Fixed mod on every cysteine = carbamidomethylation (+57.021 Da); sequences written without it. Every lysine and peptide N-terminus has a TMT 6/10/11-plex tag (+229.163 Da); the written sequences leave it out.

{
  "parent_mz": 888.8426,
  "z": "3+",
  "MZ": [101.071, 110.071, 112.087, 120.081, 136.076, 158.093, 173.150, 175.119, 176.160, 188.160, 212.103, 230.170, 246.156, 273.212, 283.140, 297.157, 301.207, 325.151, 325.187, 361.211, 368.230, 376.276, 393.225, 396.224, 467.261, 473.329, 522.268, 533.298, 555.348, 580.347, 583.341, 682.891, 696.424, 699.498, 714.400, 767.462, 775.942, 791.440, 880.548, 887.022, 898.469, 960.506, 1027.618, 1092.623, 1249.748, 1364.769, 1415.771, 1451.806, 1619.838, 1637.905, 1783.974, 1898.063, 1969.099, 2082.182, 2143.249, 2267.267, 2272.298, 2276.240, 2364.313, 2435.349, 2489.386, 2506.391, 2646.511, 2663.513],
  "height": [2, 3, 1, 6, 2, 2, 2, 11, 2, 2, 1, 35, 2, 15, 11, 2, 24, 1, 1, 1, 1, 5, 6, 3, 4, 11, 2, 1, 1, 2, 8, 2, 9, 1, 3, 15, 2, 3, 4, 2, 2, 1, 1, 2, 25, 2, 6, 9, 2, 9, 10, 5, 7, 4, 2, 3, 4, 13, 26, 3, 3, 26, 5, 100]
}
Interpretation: APGQLALFSVSDKTGLVEFAR (prob. 99%)
Share of listed intensity explained: 57%; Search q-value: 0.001; From protein: Bifunctional purine biosynthesis protein ATIC (ATIC, P31939); Neutral mass: 2663.506 Da; Residues the ladder does not order: G3-Q4, G15-V17
Identified fragments:
175.119: y(1)+
246.156: y(2)+
393.225: y(3)+
522.268: y(4)+
791.440: y(7)+
396.224: y(7)++
1249.748: y(9)+
1364.769: y(10)+
682.891: y(10)++
1451.806: y(11)+
775.942: y(12)++
1637.905: y(13)+
1898.063: y(15)+
1969.099: y(16)+
2082.182: y(17)+
2267.267: y(19)+
2364.313: y(20)+
301.207: b(1)+
583.341: b(4)+
696.424: b(5)+
767.462: b(6)+
880.548: b(7)+
1027.618: b(8)+
1415.771: b(12)+
887.022: b(13)++
2143.249: b(17)+
2272.298: b(18)+
158.093: y(1)-NH3+
273.212: a(1)+
555.348: a(4)+
283.140: PGQ internal
467.261: PGQLA internal
580.347: PGQLAL internal
101.071: immonium Q
112.087: immonium R-NH3
120.081: immonium F
230.170: cleaved tag

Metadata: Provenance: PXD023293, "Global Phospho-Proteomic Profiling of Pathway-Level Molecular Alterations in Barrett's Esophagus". Source organism: Homo sapiens. Recorded for this sample: material: esophageal biopsy; multiplexed: Barrett's esophagus, paired adjacent normal and non-Barrett's control biopsies. Protease for the digest: trypsin. Run on Q Exactive HF-X. Fragment m/z values are singly charged equivalents where a charge could be assigned, and as recorded otherwise.